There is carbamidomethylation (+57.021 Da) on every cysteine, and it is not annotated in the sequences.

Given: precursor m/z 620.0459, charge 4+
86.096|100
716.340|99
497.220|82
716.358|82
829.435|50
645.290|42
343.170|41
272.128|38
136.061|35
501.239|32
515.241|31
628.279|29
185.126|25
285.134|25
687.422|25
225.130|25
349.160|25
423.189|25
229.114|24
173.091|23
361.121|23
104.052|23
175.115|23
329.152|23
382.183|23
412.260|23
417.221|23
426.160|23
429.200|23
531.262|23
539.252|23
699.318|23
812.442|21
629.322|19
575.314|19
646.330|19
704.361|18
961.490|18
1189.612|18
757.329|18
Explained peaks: y3 +QNR at 417.221; y4 +N at 531.262; y6 +AN at 716.340; y7 +I at 829.435; b2 +AT at 173.091; y5-17 at 628.279; y6-17 at 699.318; b4-18 at 329.152; b8-18 at 757.329; int DLAE at 429.200; L/I immonium at 86.096; M immonium at 104.052
Proposed peptide: ATSSDLAEIESALNDMIANNQNR
How sure: about even
Precursor neutral mass: 2476.154 Da

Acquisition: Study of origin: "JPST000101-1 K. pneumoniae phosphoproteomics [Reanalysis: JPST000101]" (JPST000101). Source species: Klebsiella pneumoniae. Proteolysis: trypsin. Measurements were performed with TripleTOF 5600 as the instrument.